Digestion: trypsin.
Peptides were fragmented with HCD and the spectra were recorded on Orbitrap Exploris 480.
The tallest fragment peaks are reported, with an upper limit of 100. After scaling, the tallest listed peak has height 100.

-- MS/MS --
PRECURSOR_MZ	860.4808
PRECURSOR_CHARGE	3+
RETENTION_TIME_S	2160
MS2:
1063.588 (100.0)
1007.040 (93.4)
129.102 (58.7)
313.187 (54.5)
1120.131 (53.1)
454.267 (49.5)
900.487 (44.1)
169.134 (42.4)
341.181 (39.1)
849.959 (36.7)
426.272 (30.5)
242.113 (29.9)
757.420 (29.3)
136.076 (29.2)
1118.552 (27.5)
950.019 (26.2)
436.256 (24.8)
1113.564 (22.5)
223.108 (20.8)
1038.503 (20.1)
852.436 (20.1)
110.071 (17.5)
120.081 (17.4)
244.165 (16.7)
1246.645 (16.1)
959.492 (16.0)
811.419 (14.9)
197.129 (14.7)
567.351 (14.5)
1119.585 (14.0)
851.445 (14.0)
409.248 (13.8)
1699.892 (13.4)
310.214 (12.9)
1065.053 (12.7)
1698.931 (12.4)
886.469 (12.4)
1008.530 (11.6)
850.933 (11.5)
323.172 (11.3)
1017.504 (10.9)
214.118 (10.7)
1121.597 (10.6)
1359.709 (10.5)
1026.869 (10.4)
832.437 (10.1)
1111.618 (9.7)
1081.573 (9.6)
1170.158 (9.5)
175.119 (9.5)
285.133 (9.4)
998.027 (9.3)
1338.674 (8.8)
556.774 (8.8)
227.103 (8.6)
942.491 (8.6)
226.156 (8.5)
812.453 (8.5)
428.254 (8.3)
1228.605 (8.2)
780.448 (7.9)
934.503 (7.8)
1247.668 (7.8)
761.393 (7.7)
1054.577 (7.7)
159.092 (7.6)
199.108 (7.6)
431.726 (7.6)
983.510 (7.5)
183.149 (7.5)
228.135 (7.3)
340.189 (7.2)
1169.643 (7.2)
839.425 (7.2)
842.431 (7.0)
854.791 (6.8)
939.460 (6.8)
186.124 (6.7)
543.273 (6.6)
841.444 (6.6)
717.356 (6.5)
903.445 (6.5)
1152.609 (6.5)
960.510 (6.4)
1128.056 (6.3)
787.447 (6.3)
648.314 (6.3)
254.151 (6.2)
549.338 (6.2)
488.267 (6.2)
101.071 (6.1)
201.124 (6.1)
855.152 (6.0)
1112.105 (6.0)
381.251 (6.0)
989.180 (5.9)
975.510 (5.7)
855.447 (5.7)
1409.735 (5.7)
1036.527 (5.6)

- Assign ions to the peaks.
  129.102 -> y1-H2O | 169.134 -> int. PV-CO | 197.129 -> int. PV | 199.108 -> int. TP | 201.124 -> int. VT | 214.118 -> a3 | 226.156 -> y2-H2O | 227.103 -> int. PE | 228.135 -> int. IN | 242.113 -> b3 | 244.165 -> y2 | 254.151 -> int. GPV | 310.214 -> int. PVL | 313.187 -> y3-H2O | 323.172 -> b4-H2O | 340.189 -> int. PEL | 341.181 -> b4 | 426.272 -> a5 | 428.254 -> int. INVT | 436.256 -> b5-H2O | 454.267 -> b5 | 549.338 -> b6-H2O | 567.351 -> b6 | 757.420 -> y7 | 780.448 -> b8 | 812.453 -> y22+++ | 841.444 -> y15-NH3++ | 849.959 -> y15++ | 854.791 -> precursor-NH3+++ | 886.469 -> y8 | 900.487 -> y16++ | 950.019 -> y17++ | 998.027 -> y18-H2O++ | 1007.040 -> y18++ | 1017.504 -> y9 | 1054.577 -> y19-H2O++ | 1063.588 -> y19++ | 1111.618 -> y20-NH3++ | 1118.552 -> y10 | 1120.131 -> y20++ | 1169.643 -> y21++ | 1246.645 -> y11 | 1359.709 -> y12 | 1698.931 -> y15

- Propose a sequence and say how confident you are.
  SGPVLINVTPELLKTMEPKNSSPK (prob. 0.99)